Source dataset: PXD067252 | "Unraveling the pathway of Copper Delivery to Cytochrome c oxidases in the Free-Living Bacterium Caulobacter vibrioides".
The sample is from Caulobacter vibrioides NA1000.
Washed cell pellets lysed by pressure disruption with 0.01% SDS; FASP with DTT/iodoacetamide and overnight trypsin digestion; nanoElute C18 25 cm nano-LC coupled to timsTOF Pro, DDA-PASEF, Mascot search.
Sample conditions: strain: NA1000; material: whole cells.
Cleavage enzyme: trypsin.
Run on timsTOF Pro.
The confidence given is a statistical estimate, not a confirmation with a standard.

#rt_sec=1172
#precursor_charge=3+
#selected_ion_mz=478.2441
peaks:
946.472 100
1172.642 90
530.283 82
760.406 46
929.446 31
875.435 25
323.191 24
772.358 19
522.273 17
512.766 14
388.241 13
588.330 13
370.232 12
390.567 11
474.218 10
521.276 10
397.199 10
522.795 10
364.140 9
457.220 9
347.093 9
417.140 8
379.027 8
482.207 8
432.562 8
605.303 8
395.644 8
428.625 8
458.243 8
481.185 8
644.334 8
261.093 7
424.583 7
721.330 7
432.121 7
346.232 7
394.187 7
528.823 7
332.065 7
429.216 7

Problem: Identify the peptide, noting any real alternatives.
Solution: EMILADDEKGRR (confidence 0.99)

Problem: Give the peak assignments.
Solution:
m/z 261.093: b2
m/z 323.191: y5++
m/z 370.232: y3-H2O
m/z 388.241: y3
m/z 429.216: y7-H2O++
m/z 521.276: y9-H2O++
m/z 530.283: y9++
m/z 760.406: y6
m/z 875.435: y7
m/z 929.446: y8-NH3
m/z 946.472: y8
m/z 1172.642: y10

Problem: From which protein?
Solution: Pyruvate, phosphate dikinase (CCNA_01538, A0A0H3C7L8), residues 597 to 608.

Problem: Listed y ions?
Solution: y3, y5, y6, y7, y8, y9 and y10.

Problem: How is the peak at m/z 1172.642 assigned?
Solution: The ion y10 gives the peak at m/z 1172.642; it corresponds to the last 10 residues (ILADDEKGRR), charge 1+.

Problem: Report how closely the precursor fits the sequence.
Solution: m/z (calc) = 478.2453; error = -2.5 ppm.